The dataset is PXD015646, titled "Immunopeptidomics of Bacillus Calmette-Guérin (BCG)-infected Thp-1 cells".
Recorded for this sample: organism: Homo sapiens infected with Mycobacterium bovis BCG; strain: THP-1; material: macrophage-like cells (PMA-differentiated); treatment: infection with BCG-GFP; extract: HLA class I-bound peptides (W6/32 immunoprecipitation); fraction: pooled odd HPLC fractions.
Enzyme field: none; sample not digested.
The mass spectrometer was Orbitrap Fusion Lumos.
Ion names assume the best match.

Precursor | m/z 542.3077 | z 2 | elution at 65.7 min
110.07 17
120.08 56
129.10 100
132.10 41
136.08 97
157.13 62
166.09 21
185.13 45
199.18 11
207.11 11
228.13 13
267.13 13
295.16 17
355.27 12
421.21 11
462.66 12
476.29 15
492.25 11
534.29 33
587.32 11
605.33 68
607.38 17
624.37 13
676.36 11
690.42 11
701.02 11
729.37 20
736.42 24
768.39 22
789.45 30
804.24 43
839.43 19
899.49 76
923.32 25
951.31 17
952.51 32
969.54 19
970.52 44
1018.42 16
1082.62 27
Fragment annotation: 132.10 is y1, 136.08 is Imm-Y, 157.13 is a2, 185.13 is b2, 295.16 is y2, 421.21 is int(YEK), 476.29 is int(KIAY), 492.25 is int(AYEK), 534.29 is int(YEKI), 587.32 is b5-H2O, 605.33 is b5, 607.38 is y5, 736.42 is y6, 789.45 is b7, 899.49 is y7, 952.51 is b8, 970.52 is y8
Peptide: LAYEKIAYL (99%)
PTMs: none
Elemental formula: C53H82N10O14
Calculated monoisotopic mass: 1082.6012 Da
Explained intensity: 55%
Backbone bonds with an ion: 7 of 8
Source protein: Anoctamin-3 (ANO3, Q9BYT9)
Precursor neutral mass: 1082.601 Da
Order not shown by the fragments: I6-A7